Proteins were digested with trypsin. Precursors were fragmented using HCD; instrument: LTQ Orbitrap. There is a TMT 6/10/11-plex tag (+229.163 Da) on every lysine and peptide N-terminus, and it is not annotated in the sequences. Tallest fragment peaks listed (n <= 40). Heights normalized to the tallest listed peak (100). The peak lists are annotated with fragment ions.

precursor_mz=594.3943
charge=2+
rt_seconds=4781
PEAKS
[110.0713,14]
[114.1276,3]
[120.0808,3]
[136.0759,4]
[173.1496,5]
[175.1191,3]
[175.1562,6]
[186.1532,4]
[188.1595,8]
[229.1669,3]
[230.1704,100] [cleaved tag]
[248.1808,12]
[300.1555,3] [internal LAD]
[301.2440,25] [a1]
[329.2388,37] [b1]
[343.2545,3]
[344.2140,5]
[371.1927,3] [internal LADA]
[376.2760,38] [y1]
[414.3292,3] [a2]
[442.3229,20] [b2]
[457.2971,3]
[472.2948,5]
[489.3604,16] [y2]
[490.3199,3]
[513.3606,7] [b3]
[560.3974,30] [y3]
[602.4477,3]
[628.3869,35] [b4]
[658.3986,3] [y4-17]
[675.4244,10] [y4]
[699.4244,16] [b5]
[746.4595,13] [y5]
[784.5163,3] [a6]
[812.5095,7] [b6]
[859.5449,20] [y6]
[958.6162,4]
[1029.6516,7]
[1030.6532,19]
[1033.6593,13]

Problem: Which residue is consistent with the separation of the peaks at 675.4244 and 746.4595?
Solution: Gap 71.0351: alanine (A), residue mass 71.0371.

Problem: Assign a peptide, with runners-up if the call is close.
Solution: VLADALK (0.99)

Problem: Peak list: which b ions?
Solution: b1, b2, b3, b4, b5 and b6.